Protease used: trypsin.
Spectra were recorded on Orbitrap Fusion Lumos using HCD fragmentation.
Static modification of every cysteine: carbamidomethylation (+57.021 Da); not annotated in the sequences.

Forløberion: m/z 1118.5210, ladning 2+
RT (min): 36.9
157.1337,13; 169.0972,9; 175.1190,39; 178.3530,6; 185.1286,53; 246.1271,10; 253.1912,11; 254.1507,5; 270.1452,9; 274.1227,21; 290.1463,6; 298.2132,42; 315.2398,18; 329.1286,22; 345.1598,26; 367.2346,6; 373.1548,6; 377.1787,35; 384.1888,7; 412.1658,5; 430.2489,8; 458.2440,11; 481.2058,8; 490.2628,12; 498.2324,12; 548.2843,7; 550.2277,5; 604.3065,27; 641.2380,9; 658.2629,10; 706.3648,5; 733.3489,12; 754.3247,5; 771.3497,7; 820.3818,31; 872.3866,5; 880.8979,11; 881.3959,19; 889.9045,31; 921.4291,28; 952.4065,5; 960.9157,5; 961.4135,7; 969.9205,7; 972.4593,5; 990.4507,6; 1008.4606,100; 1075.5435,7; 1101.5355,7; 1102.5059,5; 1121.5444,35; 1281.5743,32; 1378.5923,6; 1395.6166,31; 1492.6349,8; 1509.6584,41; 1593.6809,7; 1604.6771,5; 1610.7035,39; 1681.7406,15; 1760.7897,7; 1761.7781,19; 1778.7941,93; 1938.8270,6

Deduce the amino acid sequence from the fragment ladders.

The precursor appears at m/z 1118.5210 with charge 2+; its neutral mass is 2235.027 Da.

y ions, from the C-terminus, starting at water plus a proton (19.018):
y1 175.1190: +156.1012 = R
y2 290.1463: +115.0273 = D
y3 377.1787: +87.0324 = S
y4 490.2628: +113.0841 = L/I
y5 604.3065: +114.0437 = N
y6 733.3489: +129.0424 = E
y7 820.3818: +87.0329 = S
y8 921.4291: +101.0473 = T
y9 1008.4606: +87.0315 = S
y10 1121.5444: +113.0838 = L/I
y11 1281.5743: +160.0299 = C(+57.02)
y12 1395.6166: +114.0423 = N
y13 1509.6584: +114.0418 = N
y14 1610.7035: +101.0451 = T
y15 1681.7406: +71.0371 = A
y16 1778.7941: +97.0535 = P
y17 1938.8270: +160.0329 = C(+57.02)
From the final y ion to the whole peptide (MH+): 297.21 = unidentified residues

b series (read from the N-terminus; start 1.007, a proton):
b2 185.1286: +184.1213 = a gap that may be A + L/I (this step gives no order)
b3 298.2132: +113.0846 = L/I
b4 458.2440: +160.0308 = C(+57.02)

Result: [gap 184.1213]LCPATNNCLSTSENLSDR, incomplete where a mass is shown. L stands for leucine or isoleucine, which have the same mass.

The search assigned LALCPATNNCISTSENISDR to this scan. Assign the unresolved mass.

- LA: calculated 184.121, observed 184.1213
Total: 2235.026 Da calculated, 2235.027 Da from the precursor.

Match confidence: firm, 99%
Marked peaks: 157.1337 -> a2+, 169.0972 -> int. PA, 175.1190 -> y1+, 185.1286 -> b2+, 246.1271 -> int. LC-CO, 270.1452 -> int. PAT, 274.1227 -> int. LC, 290.1463 -> y2+, 298.2132 -> b3+, 329.1286 -> int. CPA, 345.1598 -> int. ALC, 377.1787 -> y3+, 384.1888 -> int. PATN, 430.2489 -> a4+, 458.2440 -> b4+, 490.2628 -> y4+, 498.2324 -> int. PATNN, 604.3065 -> y5+, 658.2629 -> int. PATNNC, 733.3489 -> y6+, 820.3818 -> y7+, 880.8979 -> y16-H2O++, 881.3959 -> y16-NH3++, 889.9045 -> y16++, 921.4291 -> y8+, 960.9157 -> y17-H2O++, 961.4135 -> y17-NH3++, 969.9205 -> y17++, 990.4507 -> y9-H2O+, 1008.4606 -> y9+, 1121.5444 -> y10+, 1281.5743 -> y11+, 1378.5923 -> y12-NH3+, 1395.6166 -> y12+, 1492.6349 -> y13-NH3+, 1509.6584 -> y13+, 1593.6809 -> y14-NH3+, 1610.7035 -> y14+, 1681.7406 -> y15+, 1760.7897 -> y16-H2O+, 1761.7781 -> y16-NH3+, 1778.7941 -> y16+, 1938.8270 -> y17+